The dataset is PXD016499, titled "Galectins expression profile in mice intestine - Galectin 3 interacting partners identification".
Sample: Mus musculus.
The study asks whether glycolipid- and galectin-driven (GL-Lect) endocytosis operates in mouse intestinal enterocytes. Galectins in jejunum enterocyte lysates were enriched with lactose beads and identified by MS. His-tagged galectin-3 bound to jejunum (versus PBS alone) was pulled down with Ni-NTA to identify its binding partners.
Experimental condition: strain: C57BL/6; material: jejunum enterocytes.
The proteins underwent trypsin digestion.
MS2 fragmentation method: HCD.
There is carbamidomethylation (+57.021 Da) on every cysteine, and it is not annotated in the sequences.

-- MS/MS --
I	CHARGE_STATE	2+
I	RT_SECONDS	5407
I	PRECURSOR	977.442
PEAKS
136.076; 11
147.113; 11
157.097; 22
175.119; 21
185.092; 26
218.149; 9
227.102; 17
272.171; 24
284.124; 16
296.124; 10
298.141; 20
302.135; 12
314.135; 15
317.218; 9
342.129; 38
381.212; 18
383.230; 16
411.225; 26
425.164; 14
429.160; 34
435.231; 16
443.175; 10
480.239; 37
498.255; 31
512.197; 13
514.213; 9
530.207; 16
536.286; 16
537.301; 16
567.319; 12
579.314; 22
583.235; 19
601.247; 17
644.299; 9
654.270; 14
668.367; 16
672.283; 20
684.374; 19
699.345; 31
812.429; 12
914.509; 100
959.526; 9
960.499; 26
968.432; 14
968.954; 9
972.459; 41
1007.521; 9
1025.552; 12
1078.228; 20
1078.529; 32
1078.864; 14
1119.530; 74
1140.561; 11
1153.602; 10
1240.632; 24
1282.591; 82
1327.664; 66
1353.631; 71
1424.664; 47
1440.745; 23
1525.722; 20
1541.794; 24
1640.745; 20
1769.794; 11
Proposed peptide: SPEDTAAYFCIYTYPR (99%)
Modified residues: only the fixed ones; Formula: C89H124N20O28S; Calculated mass: 1952.8615 Da; Cleavages seen: 14 of 15; Protein: Sphingosine kinase 2 (Sphk2, Q9JIA7); Position in protein: 72-87; Protein's organism: Mus musculus; Neutral mass: 1952.869 Da
What each peak is: 136.076: imm Y, 157.097: a(2)+, 175.119: y(1)+, 185.092: b(2)+, 227.102: int. PE, 272.171: y(2)+, 296.124: b(3)-H2O+, 314.135: b(3)+, 342.129: int. PED, 429.160: b(4)+, 435.231: y(3)+, 443.175: int. PEDT, 512.197: b(5)-H2O+, 514.213: int. PEDTA, 530.207: b(5)+, 536.286: y(4)+, 583.235: b(6)-H2O+, 601.247: b(6)+, 654.270: b(7)-H2O+, 672.283: b(7)+, 699.345: y(5)+, 812.429: y(6)+, 968.432: prec-H2O++, 972.459: y(7)+, 1119.530: y(8)+, 1282.591: y(9)+, 1353.631: y(10)+, 1424.664: y(11)+, 1525.722: y(12)+, 1640.745: y(13)+, 1769.794: y(14)+